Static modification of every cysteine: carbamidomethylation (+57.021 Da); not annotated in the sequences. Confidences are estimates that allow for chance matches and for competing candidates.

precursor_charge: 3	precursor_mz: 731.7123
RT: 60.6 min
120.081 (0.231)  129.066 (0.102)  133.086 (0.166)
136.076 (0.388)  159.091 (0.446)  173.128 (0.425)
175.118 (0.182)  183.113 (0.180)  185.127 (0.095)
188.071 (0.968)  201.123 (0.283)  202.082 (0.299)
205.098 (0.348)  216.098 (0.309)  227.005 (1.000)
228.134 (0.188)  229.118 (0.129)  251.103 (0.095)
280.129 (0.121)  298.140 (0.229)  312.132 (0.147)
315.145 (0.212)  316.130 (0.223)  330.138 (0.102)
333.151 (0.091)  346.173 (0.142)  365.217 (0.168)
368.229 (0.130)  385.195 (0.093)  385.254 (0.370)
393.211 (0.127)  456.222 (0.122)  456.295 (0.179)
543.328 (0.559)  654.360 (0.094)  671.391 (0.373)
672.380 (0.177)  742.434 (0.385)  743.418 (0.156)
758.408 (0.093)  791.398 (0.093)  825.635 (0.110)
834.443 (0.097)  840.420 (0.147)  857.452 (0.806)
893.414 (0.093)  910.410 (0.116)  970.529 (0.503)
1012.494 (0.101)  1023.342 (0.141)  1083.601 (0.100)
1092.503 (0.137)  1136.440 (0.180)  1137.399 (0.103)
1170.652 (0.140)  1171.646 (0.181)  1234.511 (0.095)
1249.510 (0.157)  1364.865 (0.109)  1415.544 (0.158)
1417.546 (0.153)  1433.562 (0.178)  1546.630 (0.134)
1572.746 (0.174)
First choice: YSLAMAASDISLLDAQSAPLR
How sure: high
Could also be: n/a
PTMs: none
Mass error: +0.2 ppm
Share of listed intensity explained: 35%
Cleavages seen: 12 of 20
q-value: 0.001
From protein: Beta-lactoglobulin (LGB, P02754)
Position in protein: 36-56
Measured neutral mass: 2192.115 Da
Peptide ends: one end was not made by the enzyme
Residues whose order the peaks leave open: Y1-S2, L3-D9, P19-L20
Peaks accounted for:
y1: 175.118
y3: 385.254
y4: 456.295
y5: 543.328
y6: 671.391
y7: 742.434
y8: 857.452
y9: 970.529
y10: 1083.601
y11: 1170.652
b2: 251.103
b9: 910.410
y3-NH3: 368.229
y6-NH3: 654.360
y8-NH3: 840.420
b3-H2O: 346.173
b11-H2O: 1092.503
Y immonium: 136.076
y11 M+1: 1171.646

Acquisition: Origin (species): Homo sapiens. Sample conditions: material: cell lysate; extract: RNA pulldown eluate (biotinylated pgRNA bait). The protein sample was treated with trypsin for digestion. MS instrument: Orbitrap Exploris 480 | fragmentation: HCD.